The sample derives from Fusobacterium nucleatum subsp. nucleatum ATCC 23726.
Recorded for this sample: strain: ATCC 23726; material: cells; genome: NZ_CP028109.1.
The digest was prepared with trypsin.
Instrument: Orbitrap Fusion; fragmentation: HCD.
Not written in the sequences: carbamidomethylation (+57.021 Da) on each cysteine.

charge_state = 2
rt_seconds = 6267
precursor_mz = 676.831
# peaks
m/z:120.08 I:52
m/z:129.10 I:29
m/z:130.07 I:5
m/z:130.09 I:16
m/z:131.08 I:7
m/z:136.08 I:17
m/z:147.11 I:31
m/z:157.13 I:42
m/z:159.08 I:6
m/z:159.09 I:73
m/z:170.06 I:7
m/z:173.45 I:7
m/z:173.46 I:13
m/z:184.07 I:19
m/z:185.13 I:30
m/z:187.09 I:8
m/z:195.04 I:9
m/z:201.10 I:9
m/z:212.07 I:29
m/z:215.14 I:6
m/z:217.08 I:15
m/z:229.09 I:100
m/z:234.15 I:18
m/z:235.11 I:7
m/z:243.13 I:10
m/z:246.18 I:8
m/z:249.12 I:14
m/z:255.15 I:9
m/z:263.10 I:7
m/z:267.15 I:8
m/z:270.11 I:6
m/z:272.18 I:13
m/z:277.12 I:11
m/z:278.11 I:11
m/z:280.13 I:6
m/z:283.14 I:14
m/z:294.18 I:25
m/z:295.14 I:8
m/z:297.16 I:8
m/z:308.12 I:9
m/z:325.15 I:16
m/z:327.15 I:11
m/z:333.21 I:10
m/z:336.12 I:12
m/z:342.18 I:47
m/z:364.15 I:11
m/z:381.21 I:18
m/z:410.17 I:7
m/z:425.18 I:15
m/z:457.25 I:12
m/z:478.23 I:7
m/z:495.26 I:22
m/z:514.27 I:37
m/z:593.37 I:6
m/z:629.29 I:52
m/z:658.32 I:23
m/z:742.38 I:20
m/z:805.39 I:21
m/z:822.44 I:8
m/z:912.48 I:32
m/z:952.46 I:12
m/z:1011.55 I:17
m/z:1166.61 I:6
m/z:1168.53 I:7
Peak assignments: y1+ +K at 147.11, y2+ +S at 234.15, y3+ +F at 381.21, y4+ +N at 495.26, y5+ +Y at 658.32, y6+ +F at 805.39, y7+ +F at 952.46, y9+ +TD at 1168.53, b2+ +LA at 185.13, y1-H2O+ at 129.10, y1-NH3+ at 130.09, y4-NH3+ at 478.23, a2+ at 157.13, TDF internal at 364.15, DFF internal at 410.17, FYN internal at 425.18, immonium F at 120.08, immonium Y at 136.08
Hits:
  LATDFFYNFSK	secure
Modified residues: none
Formula: C66H89N13O18
Monoisotopic mass: 1351.6449 Da
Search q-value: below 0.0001
Species: Fusobacterium nucleatum
Order taken from the database: L1-A2, T3-D4
Likely interfering peptide: NNLVGLLDGYFK (2+), giving b2+ at 229.09, y2+ at 294.18, b3+ at 342.18, y3+ at 457.25, y4+ at 514.27, y5+ at 629.29, y6+ at 742.38, y8+ at 912.48, y9+ at 1011.55